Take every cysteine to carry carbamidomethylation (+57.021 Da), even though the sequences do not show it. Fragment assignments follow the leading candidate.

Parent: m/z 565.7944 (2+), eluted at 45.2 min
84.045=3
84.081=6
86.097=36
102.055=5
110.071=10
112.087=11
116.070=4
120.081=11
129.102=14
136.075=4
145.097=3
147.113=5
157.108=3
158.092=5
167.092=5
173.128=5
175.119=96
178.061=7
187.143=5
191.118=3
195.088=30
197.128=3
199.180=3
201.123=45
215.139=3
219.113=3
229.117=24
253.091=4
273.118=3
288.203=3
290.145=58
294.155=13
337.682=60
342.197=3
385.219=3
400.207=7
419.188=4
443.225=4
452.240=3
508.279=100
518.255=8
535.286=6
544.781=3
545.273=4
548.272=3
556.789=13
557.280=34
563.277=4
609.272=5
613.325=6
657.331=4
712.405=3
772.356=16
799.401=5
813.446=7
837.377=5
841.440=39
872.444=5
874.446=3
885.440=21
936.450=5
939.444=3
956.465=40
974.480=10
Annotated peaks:
m/z 175.12: y1
m/z 290.15: y2
m/z 419.19: y3
m/z 518.26: y4
m/z 337.68: y5++
m/z 508.28: y8++
m/z 229.12: b2
m/z 613.33: b5
m/z 841.44: b7
m/z 956.47: b8
m/z 157.11: y1-H2O
m/z 158.09: y1-NH3
m/z 273.12: y2-NH3
m/z 657.33: y5-NH3
m/z 772.36: y6-NH3
m/z 885.44: y7-NH3
m/z 443.23: y7-NH3++
m/z 939.44: b8-NH3
m/z 201.12: a2
m/z 813.45: a7
m/z 556.79: parent-H2O++
m/z 557.28: parent-NH3++
m/z 385.22: int LDR
m/z 84.05: immonium E-H2O
m/z 86.10: immonium L/I
m/z 102.06: immonium E
m/z 112.09: immonium R-NH3
Leading candidate: DLLDRVEDR (99%)
PTMs: none
Calculated mass: 1129.5728 Da
Matched intensity: 75%
Cleavages seen: 7 of 8
Neutral mass: 1129.574 Da

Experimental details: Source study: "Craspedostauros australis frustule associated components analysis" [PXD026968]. The analysed material came from Craspedostauros australis. Conditions of this sample: material: frustule (cell wall) extract. The proteins underwent trypsin digestion. Run on Q Exactive HF.